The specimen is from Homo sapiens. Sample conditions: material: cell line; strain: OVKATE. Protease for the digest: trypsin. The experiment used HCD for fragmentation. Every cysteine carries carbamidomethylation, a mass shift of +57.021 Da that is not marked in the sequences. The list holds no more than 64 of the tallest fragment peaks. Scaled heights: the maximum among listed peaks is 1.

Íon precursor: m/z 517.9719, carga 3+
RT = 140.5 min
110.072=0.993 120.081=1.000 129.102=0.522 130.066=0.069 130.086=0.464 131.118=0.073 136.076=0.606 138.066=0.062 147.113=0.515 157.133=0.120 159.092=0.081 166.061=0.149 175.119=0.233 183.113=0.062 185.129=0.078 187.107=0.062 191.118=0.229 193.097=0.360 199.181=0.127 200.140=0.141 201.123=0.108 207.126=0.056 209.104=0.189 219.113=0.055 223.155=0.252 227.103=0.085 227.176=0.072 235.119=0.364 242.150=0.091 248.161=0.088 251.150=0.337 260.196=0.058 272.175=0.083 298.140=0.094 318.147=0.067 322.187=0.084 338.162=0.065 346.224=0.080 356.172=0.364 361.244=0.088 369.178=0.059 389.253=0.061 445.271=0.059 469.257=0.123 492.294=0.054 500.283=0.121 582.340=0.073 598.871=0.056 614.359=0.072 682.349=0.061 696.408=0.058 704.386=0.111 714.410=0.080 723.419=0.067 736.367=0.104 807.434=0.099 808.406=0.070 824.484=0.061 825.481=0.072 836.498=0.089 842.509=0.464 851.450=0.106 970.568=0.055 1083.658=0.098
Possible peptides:
1. FAHLLQPIRDLTK	0.99
Modified residues: none | Calculated mass: 1550.8933 Da | Mass error: +0.4 ppm | Intensity explained: 62% | Cleavages seen: 8 of 12 | Taxon: Homo sapiens | Order not shown by the fragments: F1-A2, P7-D10
Interpreted peaks: 120.081 [Imm-F], 110.072 [Imm-H], 129.102 [y1-H2O], 147.113 [y1], 842.509 [y7], 130.086 [y1-NH3], 356.172 [b3], 251.150 [int HL], 223.155 [int HL-CO], 191.118 [a2], 209.104 [int AH], 199.181 [int LL-CO], 469.257 [b4], 1083.658 [y9], 242.150 [int LQ], 248.161 [y2], 361.244 [y3], 322.187 [int AHL], 582.340 [b5], 227.176 [int LL], 614.359 [y5-H2O], 825.481 [y7-NH3], 338.162 [b3-H2O], 445.271 [y11+++], 696.408 [int PIRDLT], 598.871 [y10++], 219.113 [b2], 970.568 [y8], 492.294 [int HLLQ]